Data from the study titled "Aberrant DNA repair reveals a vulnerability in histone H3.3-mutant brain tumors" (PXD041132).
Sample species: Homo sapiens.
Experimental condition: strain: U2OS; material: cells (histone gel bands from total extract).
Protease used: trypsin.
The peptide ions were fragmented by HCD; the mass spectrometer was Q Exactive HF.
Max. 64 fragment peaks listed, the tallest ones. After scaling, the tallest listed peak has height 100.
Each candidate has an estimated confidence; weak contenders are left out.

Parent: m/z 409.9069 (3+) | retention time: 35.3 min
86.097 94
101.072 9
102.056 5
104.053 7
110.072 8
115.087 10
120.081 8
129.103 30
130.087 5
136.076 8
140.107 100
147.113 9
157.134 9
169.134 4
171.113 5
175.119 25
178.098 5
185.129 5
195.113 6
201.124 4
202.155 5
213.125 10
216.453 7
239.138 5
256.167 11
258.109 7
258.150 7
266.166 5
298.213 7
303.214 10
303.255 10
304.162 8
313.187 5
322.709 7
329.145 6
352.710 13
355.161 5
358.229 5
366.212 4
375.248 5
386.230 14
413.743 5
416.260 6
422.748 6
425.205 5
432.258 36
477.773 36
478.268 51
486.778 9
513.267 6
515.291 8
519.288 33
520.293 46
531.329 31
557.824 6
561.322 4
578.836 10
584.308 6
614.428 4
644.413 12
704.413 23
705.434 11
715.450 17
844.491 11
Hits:
- AK[Propionyl]QEALVKER, probability 90%
Mods: propionylation on K2; Formula: C53H94N16O17; Theoretical neutral mass: 1226.6983 Da; Share of listed intensity explained: 51%; Bonds covered: 9 of 9; Order not fixed by the main ion series: none
Matched peaks: 86.10 imm(L/I); 101.07 imm(Q); 102.06 imm(E); 157.13 int. AL-CO; 175.12 y1+; 185.13 int. AL; 239.14 b2-NH3+; 256.17 b2+; 258.11 int. QE; 266.17 y4++; 304.16 y2+; 313.19 int. K[Propionyl]Q; 322.71 y5++; 329.15 int. QEA; 358.23 y6++; 366.21 b3-H2O+; 386.23 y9+++; 413.74 y7-H2O++; 422.75 y7++; 432.26 y3+; 477.77 y8-H2O++; 478.27 y8-NH3++; 486.78 y8++; 513.27 b4+; 531.33 y4+; 578.84 y9++; 584.31 b5+; 644.41 y5+; 715.45 y6+; 844.49 y7+